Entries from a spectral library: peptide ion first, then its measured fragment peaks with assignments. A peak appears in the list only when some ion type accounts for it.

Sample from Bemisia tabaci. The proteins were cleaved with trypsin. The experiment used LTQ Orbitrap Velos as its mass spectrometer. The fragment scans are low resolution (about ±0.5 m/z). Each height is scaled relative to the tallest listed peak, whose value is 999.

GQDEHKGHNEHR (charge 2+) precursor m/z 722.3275
507.85		284 (y8^2)
539.22		80 (a5)
549.18		37 (b5-H2O)
555.12		204 (y4)
556.23		46 (y4 isotope)
567.11		246 (b5)
568.18		52 (b5 isotope)
572.37		365 (y9^2)
629.90		181 (y10^2)
692.42		293 (y5)
693.31		83 (y5 isotope)
695.30		379 (b6)
696.40		190 (b6 isotope)
713.53		999 (parent-H2O^2)
732.22		40 (y6-NH3)
734.29		72 (b7-H2O)
749.30		795 (y6)
750.38		284 (y6 isotope)
752.26		56 (b7)
877.33		274 (y7)
878.40		141 (y7 isotope)
889.34		124 (b8)
890.25		46 (b8 isotope)
1003.34		73 (b9)
1014.37		80 (y8)
1015.39		46 (y8 isotope)
1115.41		49 (b10-NH3)
1132.27		279 (b10)
1133.29		117 (b10 isotope)
1269.33		137 (b11)
1270.31		67 (b11 isotope)
Chance of being right: 0.99

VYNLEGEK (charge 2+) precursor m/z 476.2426
136.14		23 (immonium Y)
235.21		290 (a2)
263.26		182 (b2)
333.42		51 (y3)
377.43		63 (b3)
426.95		42 (y7^2)
462.32		82 (y4)
467.52		155 (parent-H2O^2)
490.29		21 (b4)
575.26		144 (y5)
576.32		21 (y5 isotope)
619.28		34 (b5)
689.32		999 (y6)
690.29		164 (y6 isotope)
788.23		24 (b7-NH3)
852.34		122 (y7)
853.34		32 (y7 isotope)
Chance of being right: 0.99